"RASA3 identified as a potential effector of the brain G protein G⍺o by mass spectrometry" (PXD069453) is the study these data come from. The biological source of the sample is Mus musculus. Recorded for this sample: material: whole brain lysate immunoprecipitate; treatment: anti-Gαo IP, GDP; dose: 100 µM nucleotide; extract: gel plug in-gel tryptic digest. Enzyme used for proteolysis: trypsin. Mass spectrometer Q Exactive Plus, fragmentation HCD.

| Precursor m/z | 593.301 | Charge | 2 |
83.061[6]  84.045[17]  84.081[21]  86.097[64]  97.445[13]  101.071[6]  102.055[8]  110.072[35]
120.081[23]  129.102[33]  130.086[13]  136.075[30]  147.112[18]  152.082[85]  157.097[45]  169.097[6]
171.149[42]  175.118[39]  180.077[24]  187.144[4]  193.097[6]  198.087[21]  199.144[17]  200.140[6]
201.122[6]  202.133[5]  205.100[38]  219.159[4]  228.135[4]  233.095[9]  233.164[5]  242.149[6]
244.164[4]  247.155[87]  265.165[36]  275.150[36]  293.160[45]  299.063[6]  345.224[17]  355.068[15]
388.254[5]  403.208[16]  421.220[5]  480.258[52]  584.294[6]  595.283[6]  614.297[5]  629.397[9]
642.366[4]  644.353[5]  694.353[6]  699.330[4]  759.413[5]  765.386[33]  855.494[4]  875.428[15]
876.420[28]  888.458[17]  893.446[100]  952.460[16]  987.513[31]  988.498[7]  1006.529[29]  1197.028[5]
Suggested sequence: (+42.01)-HLQAVDYAAR
Match probability: 80%
Lower-ranked matches: none of these (20%)
Annotation: 893.446 (y8), 152.082 (a1), 86.097 (L/I immonium), 480.258 (y4), 293.160 (b2), 175.118 (y1), 265.165 (a2), 275.150 (b2-H2O), 110.072 (H immonium), 765.386 (y7), 136.075 (Y immonium), 1006.529 (y9), 876.420 (y8-NH3), 180.077 (b1), 84.045 (Q-NH3 immonium), 403.208 (b3-H2O), 875.428 (y8-H2O), 694.353 (y6), 101.071 (Q immonium), 242.149 (internal LQ), 584.294 (precursor-H2O 2+), 595.283 (y5), 421.220 (b3)